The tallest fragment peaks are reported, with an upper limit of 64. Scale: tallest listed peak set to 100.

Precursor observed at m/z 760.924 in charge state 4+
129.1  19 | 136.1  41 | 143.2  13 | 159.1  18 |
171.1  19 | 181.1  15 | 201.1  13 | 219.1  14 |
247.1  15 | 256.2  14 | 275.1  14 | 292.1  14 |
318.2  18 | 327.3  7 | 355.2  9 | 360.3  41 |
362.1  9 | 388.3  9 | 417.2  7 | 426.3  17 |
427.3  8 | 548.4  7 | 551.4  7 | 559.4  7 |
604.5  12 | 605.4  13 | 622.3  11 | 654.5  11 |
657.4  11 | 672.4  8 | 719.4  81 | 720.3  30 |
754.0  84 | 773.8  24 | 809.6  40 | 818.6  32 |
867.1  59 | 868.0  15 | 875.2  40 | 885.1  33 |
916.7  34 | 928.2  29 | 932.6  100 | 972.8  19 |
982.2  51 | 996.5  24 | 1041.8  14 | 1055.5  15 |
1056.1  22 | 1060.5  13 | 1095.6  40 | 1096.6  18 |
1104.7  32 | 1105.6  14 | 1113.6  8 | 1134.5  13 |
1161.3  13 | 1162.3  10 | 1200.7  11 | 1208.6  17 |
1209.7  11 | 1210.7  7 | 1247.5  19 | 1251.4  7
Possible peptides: {"GVVVAIDKDVVLVDAGLK[+43.0058]SESAIPAEQFK": 0.45, "something else": 0.55}
Fragment ions:
- 551.4: y(4)
- 622.3: y(5)
- 719.4: y(6)
- 360.3: y(6)^2
- 417.2: y(7)^2
- 809.6: y(15)^2
- 754.0: y(21)^3
- 1251.4: y(23)^2
- 256.2: b(3)
- 355.2: b(4)
- 426.3: b(5)
- 996.5: b(10)
- 1095.6: b(11)
- 548.4: b(11)^2
- 1208.6: b(12)
- 1060.5: b(21)-H2O^2
- 327.3: a(4)
- 129.1: a(2) or y(1)-H2O
- 654.5: b(7) or b(13)^2
- 916.7: b(27)^3 or y(17)^2
- 720.3: y(6) iso1
- 1096.6: b(11) iso1
- 1209.7: b(12) iso1

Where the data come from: Enzyme: trypsin. Instrument: Orbitrap Fusion; fragmentation: HCD. Fragment tolerance: 0.5 m/z.